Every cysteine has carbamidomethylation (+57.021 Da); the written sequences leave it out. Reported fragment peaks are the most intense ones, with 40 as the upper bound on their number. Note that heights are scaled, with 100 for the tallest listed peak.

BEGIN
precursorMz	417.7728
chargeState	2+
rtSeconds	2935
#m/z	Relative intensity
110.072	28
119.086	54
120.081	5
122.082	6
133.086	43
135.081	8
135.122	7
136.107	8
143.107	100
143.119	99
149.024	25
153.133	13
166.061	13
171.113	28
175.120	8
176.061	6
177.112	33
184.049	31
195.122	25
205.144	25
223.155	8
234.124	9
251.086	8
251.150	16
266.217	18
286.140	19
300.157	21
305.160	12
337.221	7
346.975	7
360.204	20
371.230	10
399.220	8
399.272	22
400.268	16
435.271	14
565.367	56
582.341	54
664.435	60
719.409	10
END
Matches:
  GLVGEIIK(+6.02) 0.99
Error: -0.9 ppm
Explained intensity: 34%
Order not fixed by the main ion series: G1-L2, G4-I6
Peaks accounted for:
ion	m/z
y1	153.133
y2	266.217
y5	565.367
y6	664.435
b2	171.113
y1-H2O	135.122
y1-NH3	136.107
a2	143.119
VGE internal	286.140
GEI internal	300.157

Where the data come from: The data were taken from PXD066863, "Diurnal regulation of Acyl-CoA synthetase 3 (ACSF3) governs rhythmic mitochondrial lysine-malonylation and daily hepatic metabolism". Source species: Mus musculus. Sample conditions: material: liver; genotype: Acsf3 knockdown (sh-Acsf3); time: 21 hour; extract: anti-malonyl-lysine antibody enrichment; spike-in: heavy SILAC liver reference mix. The digest was prepared with trypsin. Instrument and fragmentation method: Orbitrap Exploris 480, HCD.